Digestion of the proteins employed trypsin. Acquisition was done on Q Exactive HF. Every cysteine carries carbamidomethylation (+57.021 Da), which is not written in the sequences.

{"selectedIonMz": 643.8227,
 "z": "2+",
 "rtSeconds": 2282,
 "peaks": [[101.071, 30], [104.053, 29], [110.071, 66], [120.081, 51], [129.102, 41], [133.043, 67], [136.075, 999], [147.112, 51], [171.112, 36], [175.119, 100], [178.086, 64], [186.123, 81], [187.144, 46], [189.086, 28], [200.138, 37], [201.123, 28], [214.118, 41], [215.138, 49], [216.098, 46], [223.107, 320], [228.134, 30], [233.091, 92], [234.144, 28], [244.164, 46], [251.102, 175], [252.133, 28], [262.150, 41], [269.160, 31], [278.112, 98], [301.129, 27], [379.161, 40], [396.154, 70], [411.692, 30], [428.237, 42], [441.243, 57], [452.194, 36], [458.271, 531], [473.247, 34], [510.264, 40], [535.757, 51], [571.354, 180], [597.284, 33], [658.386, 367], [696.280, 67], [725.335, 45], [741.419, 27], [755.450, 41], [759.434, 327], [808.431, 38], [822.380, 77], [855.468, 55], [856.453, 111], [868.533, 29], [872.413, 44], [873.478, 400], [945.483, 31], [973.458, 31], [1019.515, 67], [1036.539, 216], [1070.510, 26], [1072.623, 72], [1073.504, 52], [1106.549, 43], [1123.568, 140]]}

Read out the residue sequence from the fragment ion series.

Neutral mass 1285.631 Da (precursor m/z 643.8227, 2+).

Stepping through the y ions from the C-terminus, beginning from water plus a proton (19.018):
y1 175.119: +156.101 = R
y2 262.150: +87.031 = S
y4 458.271: +196.121 = possibly P + V (order not shown)
y5 571.354: +113.083 = L/I
y6 658.386: +87.032 = S
y7 759.434: +101.048 = T
y8 873.478: +114.044 = N
y9 1036.539: +163.061 = Y
y10 1123.568: +87.029 = S
Delta mass, final y ion to intact peptide (MH+): 163.07 = Y

Together the steps give YSYNTSL<gap 196.121>SR, with each open stretch written as its mass. L is written for L/I.

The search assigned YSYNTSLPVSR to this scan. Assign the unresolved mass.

PV accounts for the 196.121 gap (calc. 196.121).
Its calculated mass is 1285.630 Da, and the precursor gives 1285.631.

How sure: high, 99%
Identified fragments: 175.119: y1, 262.150: y2, 458.271: y4, 571.354: y5, 658.386: y6, 759.434: y7, 873.478: y8, 1036.539: y9, 1123.568: y10, 251.102: b2, 441.243: y4-NH3, 741.419: y7-H2O, 855.468: y8-H2O, 856.453: y8-NH3, 428.237: y8-H2O 2+, 1019.515: y9-NH3, 510.264: y9-NH3 2+, 1106.549: y10-NH3, 233.091: b2-H2O, 396.154: b3-H2O, 223.107: a2, 189.086: int TS, 201.123: int SL, 216.098: int NT, 278.112: int YN, 379.161: int YNT, 136.075: Imm-Y